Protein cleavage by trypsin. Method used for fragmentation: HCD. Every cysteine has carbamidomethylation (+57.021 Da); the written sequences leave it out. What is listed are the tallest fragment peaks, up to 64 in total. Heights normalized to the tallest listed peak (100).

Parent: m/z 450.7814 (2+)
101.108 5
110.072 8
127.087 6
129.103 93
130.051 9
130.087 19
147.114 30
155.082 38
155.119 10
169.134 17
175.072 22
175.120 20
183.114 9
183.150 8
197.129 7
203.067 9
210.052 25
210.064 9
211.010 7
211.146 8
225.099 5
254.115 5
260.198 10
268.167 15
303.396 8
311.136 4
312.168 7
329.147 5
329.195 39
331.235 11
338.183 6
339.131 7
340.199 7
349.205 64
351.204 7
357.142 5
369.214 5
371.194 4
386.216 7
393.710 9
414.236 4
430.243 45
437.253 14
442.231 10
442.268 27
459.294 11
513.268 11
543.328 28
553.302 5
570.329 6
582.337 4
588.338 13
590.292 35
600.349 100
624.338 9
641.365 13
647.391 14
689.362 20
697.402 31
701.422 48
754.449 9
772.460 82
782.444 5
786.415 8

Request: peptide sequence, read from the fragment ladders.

The precursor at m/z 450.7814 with charge 2+ has a neutral mass of 899.548 Da.

y series, reading in from the C-terminus, initial value water plus a proton (19.018):
y1 147.114: +128.096 = K
y2 260.198: +113.084 = L/I
y3 331.235: +71.037 = A
y4 459.294: +128.059 = Q
y5 588.338: +129.044 = E
y6 701.422: +113.084 = L/I
y7 772.460: +71.038 = A
The gap from the last y ion to the whole peptide (MH+) is 128.10, which corresponds to K

b series, read from the N-terminus, starting from a proton (1.007):
b ion 442.268: +441.261 = a stretch that the mass alone does not identify
b ion 570.329: +128.061 = Q
b ion 641.365: +71.036 = A
b ion 754.449: +113.084 = L/I
Spacing between the final b ion and MH+ minus water: 128.10 = K

Peptide: KALEQALK | calculated mass: 899.544 Da. The masses do not tell L from I, so that choice is not read from the ladders.

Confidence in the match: 99%
Explained peaks: 101.108 a1 | 129.103 y1-H2O | 130.087 y1-NH3 | 147.114 y1 | 183.114 b2-NH3 | 260.198 y2 | 311.136 internal EQA-H2O | 329.147 internal EQA | 331.235 y3 | 369.214 b7-NH3++ | 371.194 internal LEQ | 442.231 internal ALEQ | 442.268 b4 | 459.294 y4 | 553.302 b5-NH3 | 570.329 b5 | 588.338 y5 | 624.338 b6-NH3 | 641.365 b6 | 701.422 y6 | 754.449 b7 | 772.460 y7
Probable second peptide in the scan: DSPGLTPGR/2 at m/z 450.23, with 175.120 y1 | 203.067 b2 | 329.195 y3 | 357.142 b4 | 430.243 y4 | 543.328 y5 | 600.349 y6 | 697.402 y7